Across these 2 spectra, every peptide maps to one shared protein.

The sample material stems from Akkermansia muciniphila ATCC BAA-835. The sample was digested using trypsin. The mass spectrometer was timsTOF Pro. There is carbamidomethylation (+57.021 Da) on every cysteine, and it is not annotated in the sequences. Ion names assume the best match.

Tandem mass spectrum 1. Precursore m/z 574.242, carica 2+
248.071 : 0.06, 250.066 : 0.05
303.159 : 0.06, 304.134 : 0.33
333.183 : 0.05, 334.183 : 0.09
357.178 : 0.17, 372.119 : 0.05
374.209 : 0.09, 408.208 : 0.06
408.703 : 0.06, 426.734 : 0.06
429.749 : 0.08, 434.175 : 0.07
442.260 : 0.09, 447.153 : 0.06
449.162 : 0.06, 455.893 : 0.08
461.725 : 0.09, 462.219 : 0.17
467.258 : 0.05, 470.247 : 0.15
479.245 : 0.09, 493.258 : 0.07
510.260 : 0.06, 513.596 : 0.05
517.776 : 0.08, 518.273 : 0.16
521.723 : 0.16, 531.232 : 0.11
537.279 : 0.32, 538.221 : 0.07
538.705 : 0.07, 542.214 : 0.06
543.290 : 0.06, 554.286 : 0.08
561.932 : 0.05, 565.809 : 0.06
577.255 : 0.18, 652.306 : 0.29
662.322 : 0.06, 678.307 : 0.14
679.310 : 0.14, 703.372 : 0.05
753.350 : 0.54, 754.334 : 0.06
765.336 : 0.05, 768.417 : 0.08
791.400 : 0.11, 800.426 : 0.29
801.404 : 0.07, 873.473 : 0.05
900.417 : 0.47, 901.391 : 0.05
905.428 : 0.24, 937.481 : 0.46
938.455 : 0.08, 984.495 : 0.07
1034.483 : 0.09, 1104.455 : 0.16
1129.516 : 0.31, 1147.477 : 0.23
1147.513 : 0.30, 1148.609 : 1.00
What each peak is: y3 +QAR = 374.209, y4 +Y = 537.279, y5 +D = 652.306, y6 +T = 753.350, y7 +F = 900.417, b2 +SC = 248.071, y8-H2O²⁺ = 521.723, prec = 1147.477
Candidate peptides:
  SCFTDYQAR - 99%

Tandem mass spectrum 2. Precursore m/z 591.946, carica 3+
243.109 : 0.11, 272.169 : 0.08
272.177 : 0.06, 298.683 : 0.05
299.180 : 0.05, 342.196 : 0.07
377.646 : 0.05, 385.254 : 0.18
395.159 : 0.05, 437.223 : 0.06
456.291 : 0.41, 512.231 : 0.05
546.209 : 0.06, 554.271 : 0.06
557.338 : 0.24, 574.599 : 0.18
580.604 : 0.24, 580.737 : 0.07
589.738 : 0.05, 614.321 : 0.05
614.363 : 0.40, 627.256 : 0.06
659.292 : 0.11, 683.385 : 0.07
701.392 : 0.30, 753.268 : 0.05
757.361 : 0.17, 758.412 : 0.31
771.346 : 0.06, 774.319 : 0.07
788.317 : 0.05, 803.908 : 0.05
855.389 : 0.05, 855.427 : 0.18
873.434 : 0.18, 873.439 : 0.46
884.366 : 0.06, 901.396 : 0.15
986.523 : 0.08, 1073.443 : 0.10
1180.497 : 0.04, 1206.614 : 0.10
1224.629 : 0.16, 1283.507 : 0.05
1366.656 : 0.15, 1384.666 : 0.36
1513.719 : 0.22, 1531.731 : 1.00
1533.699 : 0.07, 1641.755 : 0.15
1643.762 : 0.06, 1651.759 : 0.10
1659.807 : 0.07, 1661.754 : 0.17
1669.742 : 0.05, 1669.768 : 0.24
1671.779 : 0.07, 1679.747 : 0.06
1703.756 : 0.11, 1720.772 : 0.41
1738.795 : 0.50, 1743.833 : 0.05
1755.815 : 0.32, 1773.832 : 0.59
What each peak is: y2 +PR = 272.169, y3 +L = 385.254, y4 +A = 456.291, y5 +T = 557.338, y6 +G = 614.363, y7 +S = 701.392, y8 +G = 758.412, y9 +N(deam) = 873.439, y9²⁺ = 437.223, y10 +L = 986.523, y12 +HT = 1224.629, y13 +C = 1384.666, y14 +F = 1531.731, b2 +NQ = 243.109, b6 = 788.317, b7 +L = 901.396, b9 +N(deam)G = 1073.443, b10²⁺ +S = 580.737, y7-H2O = 683.385, y7-H2O²⁺ = 342.196, y9-H2O = 855.427, y12-H2O = 1206.614, y13-H2O = 1366.656, y14-H2O = 1513.719, y14-H2O²⁺ = 757.361, b7-NH3 = 884.366, prec = 1773.832, CHTL internal = 512.231, FCHT internal = 546.209
Candidate peptides:
  NQFCHTLN(deam)GSGTALPR - 99%

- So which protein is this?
  Serine--tRNA ligase (serS, B2UPP6).

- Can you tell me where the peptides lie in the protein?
  SCFTDYQAR (354-362), NQFCHTLNGSGTALPR (375-390).

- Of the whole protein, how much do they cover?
  The peptides cover 25 of the 426 residues, i.e. 6%.